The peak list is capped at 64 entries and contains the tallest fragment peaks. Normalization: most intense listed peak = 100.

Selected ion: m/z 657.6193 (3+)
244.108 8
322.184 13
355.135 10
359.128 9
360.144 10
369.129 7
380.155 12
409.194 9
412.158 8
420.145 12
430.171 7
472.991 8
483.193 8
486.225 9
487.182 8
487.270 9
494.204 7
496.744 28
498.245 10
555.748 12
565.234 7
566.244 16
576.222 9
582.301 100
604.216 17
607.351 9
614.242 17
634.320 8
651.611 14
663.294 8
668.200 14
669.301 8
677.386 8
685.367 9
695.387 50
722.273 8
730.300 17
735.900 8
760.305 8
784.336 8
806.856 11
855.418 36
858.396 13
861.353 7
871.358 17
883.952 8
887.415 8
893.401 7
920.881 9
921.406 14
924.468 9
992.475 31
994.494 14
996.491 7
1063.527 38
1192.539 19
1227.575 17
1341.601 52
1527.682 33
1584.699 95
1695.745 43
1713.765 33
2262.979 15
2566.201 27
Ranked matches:
1. EGAEGWDYAHC(cam)LPYFR (0.99)
Modifications: carbamidomethylation on C11; Chemical formula: C90H119N23O26S; Calculated mass: 1969.8417 Da; Precursor mass error: -2.9 ppm; Matched intensity: 54%; Cleavages seen: 11 of 15; From protein: Choline dehydrogenase, mitochondrial (Chdh, Q8BJ64); Position in protein: 155-170; Organism: Mus musculus; Order not shown by the fragments: G2-A3, D7-Y8, P13-Y14, F15-R16
Ion assignments: 244.108 -> internal-GW, 322.184 -> y2, 496.744 -> y7^2+, 582.301 -> y4, 651.611 -> p-H2O^3+, 695.387 -> y5, 784.336 -> y12-NH3^2+, 855.418 -> y6, 921.406 -> y15^2+, 992.475 -> y7, 1063.527 -> y8, 1341.601 -> y10, 1527.682 -> y11, 1584.699 -> y12, 1695.745 -> y13-H2O, 1713.765 -> y13

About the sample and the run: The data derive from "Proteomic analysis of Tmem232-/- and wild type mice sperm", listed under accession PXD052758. Sample origin: Mus musculus. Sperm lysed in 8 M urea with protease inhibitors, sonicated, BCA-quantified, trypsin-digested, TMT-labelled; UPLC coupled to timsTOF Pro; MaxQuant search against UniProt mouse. Experimental condition: material: sperm from caudal epididymis; time: 8 weeks old; multiplexed genotypes: Tmem232 knockout and wild type. The digest was prepared with trypsin. Run on timsTOF Pro. These are deconvoluted peaks, so an ion of higher charge, the precursor included, can appear at its 1+ m/z.